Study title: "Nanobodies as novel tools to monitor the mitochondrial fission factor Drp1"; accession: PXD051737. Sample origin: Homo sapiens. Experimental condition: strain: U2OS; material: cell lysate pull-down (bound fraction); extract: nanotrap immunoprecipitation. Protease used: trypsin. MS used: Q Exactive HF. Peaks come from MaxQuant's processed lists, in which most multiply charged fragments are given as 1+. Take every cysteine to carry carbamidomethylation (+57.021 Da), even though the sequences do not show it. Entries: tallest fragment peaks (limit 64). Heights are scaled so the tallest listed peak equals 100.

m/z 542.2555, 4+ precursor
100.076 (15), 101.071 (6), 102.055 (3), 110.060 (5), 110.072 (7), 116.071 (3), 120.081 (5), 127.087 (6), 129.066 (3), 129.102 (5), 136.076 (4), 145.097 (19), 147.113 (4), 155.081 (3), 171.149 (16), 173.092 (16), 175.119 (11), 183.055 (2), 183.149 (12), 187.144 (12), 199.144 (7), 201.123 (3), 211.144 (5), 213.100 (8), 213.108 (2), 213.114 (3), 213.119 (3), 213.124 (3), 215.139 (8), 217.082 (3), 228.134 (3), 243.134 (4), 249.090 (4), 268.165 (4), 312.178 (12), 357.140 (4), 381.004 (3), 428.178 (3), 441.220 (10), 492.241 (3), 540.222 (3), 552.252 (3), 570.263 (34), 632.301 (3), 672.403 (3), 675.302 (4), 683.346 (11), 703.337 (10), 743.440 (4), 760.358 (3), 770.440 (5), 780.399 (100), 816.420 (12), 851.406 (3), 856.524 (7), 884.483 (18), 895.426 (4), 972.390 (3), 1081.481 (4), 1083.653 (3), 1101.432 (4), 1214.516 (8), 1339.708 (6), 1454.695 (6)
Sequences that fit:
1) ATLECHPLTM[+15.9949]TDPIEEHR: confident
Monoisotopic mass: 2164.9881 Da | Precursor error: +2.2 ppm | Matched intensity: 58% | Bond coverage: 9 of 17 | Species: Homo sapiens
Fragment assignments: 175.119 is y1, 312.178 is y2, 441.220 is y3, 570.263 is y4, 683.346 is y5, 780.399 is y6, 895.426 is y7, 1454.695 is y12, 173.092 is b2, 552.252 is y4-H2O, 155.081 is b2-H2O, 268.165 is b3-H2O, 145.097 is a2, 183.149 is internal PL-CO, 187.144 is internal TL-CO, 211.144 is internal PL, 215.139 is internal TL, 217.082 is internal TD, 243.134 is internal LE, 249.090 is internal TM[+15.9949], 540.222 is internal LECH, 675.302 is internal PLTM[+15.9949]TD, 102.055 is immonium E, 110.072 is immonium H